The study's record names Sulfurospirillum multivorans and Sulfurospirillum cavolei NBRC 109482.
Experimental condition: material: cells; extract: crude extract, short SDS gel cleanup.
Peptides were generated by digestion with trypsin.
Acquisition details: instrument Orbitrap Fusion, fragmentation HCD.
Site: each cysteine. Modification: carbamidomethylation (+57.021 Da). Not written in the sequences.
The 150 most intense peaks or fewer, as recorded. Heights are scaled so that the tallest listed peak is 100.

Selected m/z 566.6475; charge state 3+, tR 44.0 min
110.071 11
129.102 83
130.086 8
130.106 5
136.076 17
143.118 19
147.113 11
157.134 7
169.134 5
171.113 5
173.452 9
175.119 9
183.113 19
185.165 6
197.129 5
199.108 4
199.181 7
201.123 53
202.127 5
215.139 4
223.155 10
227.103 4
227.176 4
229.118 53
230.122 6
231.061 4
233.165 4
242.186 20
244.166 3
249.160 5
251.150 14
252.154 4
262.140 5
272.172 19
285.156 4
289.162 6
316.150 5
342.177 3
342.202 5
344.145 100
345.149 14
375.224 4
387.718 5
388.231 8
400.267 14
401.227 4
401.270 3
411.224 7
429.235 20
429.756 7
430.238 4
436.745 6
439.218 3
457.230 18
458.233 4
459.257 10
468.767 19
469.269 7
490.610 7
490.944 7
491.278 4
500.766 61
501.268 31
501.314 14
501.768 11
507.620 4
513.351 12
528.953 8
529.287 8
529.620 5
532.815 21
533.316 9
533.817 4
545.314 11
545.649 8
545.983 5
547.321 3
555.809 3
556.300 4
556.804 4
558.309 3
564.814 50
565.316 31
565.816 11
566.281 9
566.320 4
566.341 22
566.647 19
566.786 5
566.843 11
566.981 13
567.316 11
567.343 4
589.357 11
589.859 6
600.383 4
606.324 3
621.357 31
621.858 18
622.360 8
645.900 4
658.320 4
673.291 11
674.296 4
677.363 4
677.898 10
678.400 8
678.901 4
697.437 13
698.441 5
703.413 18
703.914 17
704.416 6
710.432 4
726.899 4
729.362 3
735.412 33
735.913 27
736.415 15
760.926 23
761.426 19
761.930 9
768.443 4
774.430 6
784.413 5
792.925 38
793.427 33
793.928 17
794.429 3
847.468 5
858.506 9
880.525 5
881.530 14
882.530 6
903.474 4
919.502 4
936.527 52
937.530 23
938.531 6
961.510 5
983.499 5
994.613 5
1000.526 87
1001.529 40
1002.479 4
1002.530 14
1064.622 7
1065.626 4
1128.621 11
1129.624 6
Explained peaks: y1 +R at 175.119; y2 +P at 272.172; y3 +K at 400.267; y4 +I at 513.351; y6 +NM[+15.9949] at 774.430; y6^2 at 387.718; y7 +E at 903.474; y8 +P at 1000.526; y8^2 at 500.766; y9 +K at 1128.621; y9^2 at 564.814; y10^2 +I at 621.357; y11^2 +I at 677.898; y12^2 +D at 735.412; y12^3 at 490.610; y13^2 +D at 792.925; y13^3 at 528.953; b2 +LD at 229.118; b3 +D at 344.145; b4 +I at 457.230; y6-64 at 710.432; y8-64 at 936.527; y8-17 at 983.499; y8-64^2 at 468.767; y9-64 at 1064.622; y9-64^2 at 532.815; y9-18^2 at 555.809; y9-17^2 at 556.300; y10-64^2 at 589.357; y11-64^2 at 645.900; y12-64^2 at 703.413; y12-17^2 at 726.899; y13-64^2 at 760.926; y13-17^2 at 784.413; b4-18 at 439.218; a2 at 201.123; a3 at 316.150; a4 at 429.235; parent-64^3 at 545.314; parent^3 at 566.647; int. PE-28 at 199.108; int. II-28 at 199.181; int. PE at 227.103; int. II at 227.176; int. DD at 231.061; int. IK at 242.186; int. DII at 342.202; int. PENM[+15.9949]IK at 729.362; a2 13C at 202.127; b2 13C at 230.122; b3 13C at 345.149; y3 13C at 401.270; a4 13C at 430.238; b4 13C at 458.233; y8-64^2 13C at 469.269; y12^3 13C at 490.944; y12^3 13C2 at 491.278; y8^2 13C at 501.268; y8^2 13C2 at 501.768; y13^3 13C at 529.287; y13^3 13C2 at 529.620; y9-64^2 13C at 533.316; y9-64^2 13C2 at 533.817; parent-64^3 13C at 545.649; parent-64^3 13C2 at 545.983; y9-17^2 13C at 556.804; y9^2 13C at 565.316; y9^2 13C2 at 565.816; y9^2 13C3 at 566.320; parent^3 13C at 566.981; parent^3 13C2 at 567.316; y10-64^2 13C at 589.859; y10^2 13C at 621.858; y10^2 13C2 at 622.360; y11^2 13C at 678.400; y11^2 13C2 at 678.901; y12-64^2 13C at 703.914; y12-64^2 13C2 at 704.416; y12^2 13C at 735.913; y12^2 13C2 at 736.415; y13-64^2 13C at 761.426; y13-64^2 13C2 at 761.930; y13^2 13C at 793.427; y13^2 13C2 at 793.928; y13^2 13C3 at 794.429; y8-64 13C at 937.530; y8-64 13C2 at 938.531; y8 13C at 1001.529; y8 13C2 at 1002.530; y9-64 13C at 1065.626; y9 13C at 1129.624
Proposed peptide: LDDIIKPENM[+15.9949]IKPR (0.99)
Precursor mass error: +1.5 ppm
Explained intensity: 74%
Protein match: Aspartate ammonia-lyase (aspA2, A0AA86E0R0)
Protein positions: 450-463
Taxon: Sulfurospirillum multivorans
Precursor neutral mass: 1696.921 Da
Termini: one end was not made by the enzyme